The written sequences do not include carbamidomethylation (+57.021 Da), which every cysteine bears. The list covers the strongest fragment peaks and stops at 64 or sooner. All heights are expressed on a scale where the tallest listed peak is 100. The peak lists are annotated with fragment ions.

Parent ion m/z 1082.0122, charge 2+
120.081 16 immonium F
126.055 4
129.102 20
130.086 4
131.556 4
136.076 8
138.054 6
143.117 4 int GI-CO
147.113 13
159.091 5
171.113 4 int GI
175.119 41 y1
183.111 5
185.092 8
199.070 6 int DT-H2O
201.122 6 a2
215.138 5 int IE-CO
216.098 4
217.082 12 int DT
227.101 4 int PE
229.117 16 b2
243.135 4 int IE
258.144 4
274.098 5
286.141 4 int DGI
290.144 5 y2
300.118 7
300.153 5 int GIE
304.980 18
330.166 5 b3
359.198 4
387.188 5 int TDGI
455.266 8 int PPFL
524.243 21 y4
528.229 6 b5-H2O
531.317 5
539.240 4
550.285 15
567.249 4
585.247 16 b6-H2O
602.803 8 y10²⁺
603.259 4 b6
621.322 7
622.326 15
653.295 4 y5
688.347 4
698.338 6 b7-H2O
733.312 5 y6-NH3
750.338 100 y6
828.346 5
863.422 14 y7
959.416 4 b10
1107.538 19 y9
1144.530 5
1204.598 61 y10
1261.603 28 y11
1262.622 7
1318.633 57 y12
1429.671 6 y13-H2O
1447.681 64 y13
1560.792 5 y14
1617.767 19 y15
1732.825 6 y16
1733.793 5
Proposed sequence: LDTTDGIEGGPPFLPESFDR, probability 99%
Bonds covered: 16 of 19; Species: Mus musculus; Observed mass: 2162.010 Da

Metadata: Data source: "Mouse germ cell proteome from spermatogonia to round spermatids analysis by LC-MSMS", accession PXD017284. The sample under study is from Mus musculus. Conditions of this sample: material: male germ cells; fraction: fraction 1. The peptides result from digestion with trypsin. Mass spectrometer: Q Exactive HF. Fragmentation method: HCD.